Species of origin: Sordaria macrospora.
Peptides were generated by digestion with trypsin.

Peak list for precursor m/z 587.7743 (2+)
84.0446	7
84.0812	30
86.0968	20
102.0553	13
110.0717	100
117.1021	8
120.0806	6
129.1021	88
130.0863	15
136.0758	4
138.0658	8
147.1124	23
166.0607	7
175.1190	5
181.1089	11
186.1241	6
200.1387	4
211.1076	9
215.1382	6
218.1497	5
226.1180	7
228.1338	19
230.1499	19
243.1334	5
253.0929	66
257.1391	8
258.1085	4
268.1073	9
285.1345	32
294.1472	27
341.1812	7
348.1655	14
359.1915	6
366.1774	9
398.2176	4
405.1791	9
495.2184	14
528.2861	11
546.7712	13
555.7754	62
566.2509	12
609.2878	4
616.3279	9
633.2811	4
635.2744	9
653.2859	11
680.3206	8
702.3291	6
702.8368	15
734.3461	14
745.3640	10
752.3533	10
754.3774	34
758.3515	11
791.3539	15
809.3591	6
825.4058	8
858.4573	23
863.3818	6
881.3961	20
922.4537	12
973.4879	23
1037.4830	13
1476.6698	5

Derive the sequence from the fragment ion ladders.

For the precursor at m/z 587.7743 in charge state 2+, the neutral mass is 1173.534 Da.

y series, C-terminal residue first, counted from water plus a proton (19.018):
y1 147.1124: +128.0946 = K
y2 294.1472: +147.0348 = M(+15.99)
y 609.2878: +315.1406 = maybe E + W; order not shown
y 680.3206: +71.0328 = A
y 809.3591: +129.0385 = E
y 922.4537: +113.0946 = L/I
y 1037.4830: +115.0293 = D
Final y -> MH+: 137.06 = H

The b ladder begins at 1.007 (a proton) and is read from the N-terminus:
b2 253.0929: +252.0856 = maybe D + H; order not shown
b3 366.1774: +113.0845 = L/I
b4 495.2184: +129.0410 = E
b5 566.2509: +71.0325 = A
b6 653.2859: +87.0350 = S
b7 752.3533: +99.0674 = V
b8 881.3961: +129.0428 = E
From the final b ion to the whole peptide (MH+ minus water): 275.13 = maybe F + Q, or K + M(+15.99); order not shown

The match is the peptide HDLEASVEM(ox)K. Its calculated mass is 1173.534 Da. The mass differences alone cannot distinguish L from I.

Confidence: firm, 99%
Identified fragments:
147.1124  y1 +K
294.1472  y2 +M(ox)
609.2878  y5 +SVE
680.3206  y6 +A
809.3591  y7 +E
922.4537  y8 +L
1037.4830  y9 +D
253.0929  b2 +HD
366.1774  b3 +L
495.2184  b4 +E
566.2509  b5 +A
653.2859  b6 +S
752.3533  b7 +V
881.3961  b8 +E
129.1021  y1-H2O
130.0863  y1-NH3
230.1499  y2-CH4SO
359.1915  y3-CH4SO
405.1791  y3-H2O
616.3279  y6-CH4SO
791.3539  y7-H2O
858.4573  y8-CH4SO
348.1655  b3-H2O
635.2744  b6-H2O
734.3461  b7-H2O
863.3818  b8-H2O
555.7754  precursor-CH4SO^2
215.1382  LE-CO internal
243.1334  LE internal
84.0446  immonium E-H2O
84.0812  immonium K-NH3
86.0968  immonium L/I
102.0553  immonium E
110.0717  immonium H